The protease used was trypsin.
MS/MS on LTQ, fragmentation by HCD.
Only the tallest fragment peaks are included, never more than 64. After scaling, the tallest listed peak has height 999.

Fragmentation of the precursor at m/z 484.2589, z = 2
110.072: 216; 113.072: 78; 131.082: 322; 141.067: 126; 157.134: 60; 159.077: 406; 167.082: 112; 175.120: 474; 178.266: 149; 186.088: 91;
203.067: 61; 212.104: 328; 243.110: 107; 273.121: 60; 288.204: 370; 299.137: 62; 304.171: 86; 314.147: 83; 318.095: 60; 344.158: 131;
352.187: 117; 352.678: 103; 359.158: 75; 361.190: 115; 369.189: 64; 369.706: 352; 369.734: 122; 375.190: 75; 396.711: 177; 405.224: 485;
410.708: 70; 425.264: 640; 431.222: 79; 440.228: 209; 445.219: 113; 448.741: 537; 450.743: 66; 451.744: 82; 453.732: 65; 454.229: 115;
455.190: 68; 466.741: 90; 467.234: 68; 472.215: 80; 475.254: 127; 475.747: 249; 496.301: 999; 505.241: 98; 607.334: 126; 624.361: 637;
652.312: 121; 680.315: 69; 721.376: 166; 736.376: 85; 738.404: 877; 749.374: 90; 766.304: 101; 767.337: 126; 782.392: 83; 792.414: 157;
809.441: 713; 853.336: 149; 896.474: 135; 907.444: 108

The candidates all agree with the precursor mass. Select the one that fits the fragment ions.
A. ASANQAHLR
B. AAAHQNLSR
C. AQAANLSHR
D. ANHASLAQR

Final answer: A, ASANQAHLR.

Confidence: 99%
Identified fragments: imm H 110.072, a2+ 131.082, b2-H2O+ 141.067, b2+ 159.077, y1+ 175.120, internal AN 186.088, b3-H2O+ 212.104, internal NQ 243.110, internal SAN 273.121, y2+ 288.204, y5-NH3++ 304.171, internal ANQ 314.147, b4+ 344.158, y6-NH3++ 361.190, y6++ 369.706, y7-NH3++ 396.711, y7++ 405.224, y3+ 425.264, y8-NH3++ 440.228, y8++ 448.741, b5-NH3+ 455.190, b5+ 472.215, p-H2O++ 475.254, p-NH3++ 475.747, y4+ 496.301, y5-NH3+ 607.334, y5+ 624.361, b7+ 680.315, y6-NH3+ 721.376, y6+ 738.404, y7-NH3+ 792.414, y7+ 809.441, y8+ 896.474